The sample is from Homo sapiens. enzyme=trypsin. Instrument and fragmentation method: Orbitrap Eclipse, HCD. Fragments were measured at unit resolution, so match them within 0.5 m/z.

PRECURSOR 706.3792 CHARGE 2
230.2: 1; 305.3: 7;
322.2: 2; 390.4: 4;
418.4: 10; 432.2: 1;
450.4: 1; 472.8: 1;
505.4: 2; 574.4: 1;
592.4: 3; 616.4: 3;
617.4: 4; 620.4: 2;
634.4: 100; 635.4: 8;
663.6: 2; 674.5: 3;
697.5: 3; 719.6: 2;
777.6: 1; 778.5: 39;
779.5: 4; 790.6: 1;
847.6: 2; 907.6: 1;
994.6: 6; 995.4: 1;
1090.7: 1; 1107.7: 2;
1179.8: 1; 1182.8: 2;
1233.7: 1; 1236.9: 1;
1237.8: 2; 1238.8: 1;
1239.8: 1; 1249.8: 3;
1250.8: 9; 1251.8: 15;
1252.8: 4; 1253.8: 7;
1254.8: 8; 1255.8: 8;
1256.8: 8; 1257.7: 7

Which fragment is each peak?
y(2)-NH3 = 305.3, y(2) = 322.2, a(1) = 390.4, b(1) = 418.4, b(2) = 505.4, b(3)-H2O = 574.4, b(3) = 592.4, y(6)-H2O = 616.4, y(6)-NH3 = 617.4, y(6) = 634.4, b(4) = 663.6, precursor-H2O++ = 697.5, b(5) = 778.5, b(5) isotope = 779.5, y(10) = 994.6, y(10) isotope = 995.4, b(9) = 1090.7

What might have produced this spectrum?
* [TMTpro]-ISSADPSGAFR 0.99

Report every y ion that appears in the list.
y2, y6 and y10.

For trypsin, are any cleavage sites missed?
No, none.